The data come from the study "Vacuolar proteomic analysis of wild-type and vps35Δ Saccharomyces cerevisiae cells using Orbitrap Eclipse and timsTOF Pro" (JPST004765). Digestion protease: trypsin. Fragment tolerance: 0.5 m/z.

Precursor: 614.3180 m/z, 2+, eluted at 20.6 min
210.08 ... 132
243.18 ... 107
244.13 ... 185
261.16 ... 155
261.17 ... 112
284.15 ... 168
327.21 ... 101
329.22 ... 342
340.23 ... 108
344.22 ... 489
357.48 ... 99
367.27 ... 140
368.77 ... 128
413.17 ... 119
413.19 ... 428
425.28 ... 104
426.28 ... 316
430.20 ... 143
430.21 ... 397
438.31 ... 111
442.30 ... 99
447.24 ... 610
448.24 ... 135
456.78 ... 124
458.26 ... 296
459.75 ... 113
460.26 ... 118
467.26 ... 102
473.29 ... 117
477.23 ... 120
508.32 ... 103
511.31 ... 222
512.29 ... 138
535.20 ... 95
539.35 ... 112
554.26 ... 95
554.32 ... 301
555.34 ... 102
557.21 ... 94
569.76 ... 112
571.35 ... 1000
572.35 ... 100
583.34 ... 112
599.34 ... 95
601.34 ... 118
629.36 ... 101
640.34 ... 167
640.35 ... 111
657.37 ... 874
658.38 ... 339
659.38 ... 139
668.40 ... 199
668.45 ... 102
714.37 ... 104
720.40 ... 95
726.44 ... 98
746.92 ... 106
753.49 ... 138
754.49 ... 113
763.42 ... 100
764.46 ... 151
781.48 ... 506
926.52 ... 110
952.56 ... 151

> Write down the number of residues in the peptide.
Number of residues: 10.

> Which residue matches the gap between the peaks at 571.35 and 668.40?
Observed difference: 97.05. Matching residue: proline (P). Residue mass: 97.05.

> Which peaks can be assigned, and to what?
243.18 (b2); 244.13 (y2-NH3); 261.16 (y2); 344.22 (b3); 430.21 (y3-NH3); 447.24 (y3); 448.24 (y3 13C); 554.32 (b5-NH3); 555.34 (b5-NH3 13C); 571.35 (b5); 572.35 (b5 13C); 640.35 (y5-NH3 or a6); 657.37 (y5); 658.38 (y5 13C); 668.40 (b6); 763.42 (b7-H2O); 764.46 (b7-NH3); 781.48 (b7)

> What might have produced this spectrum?
IETLNPIWNQ (confidence 90%)

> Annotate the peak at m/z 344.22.
The m/z 344.22 peak is b3, meaning the first 3 residues (IET), charge 1+.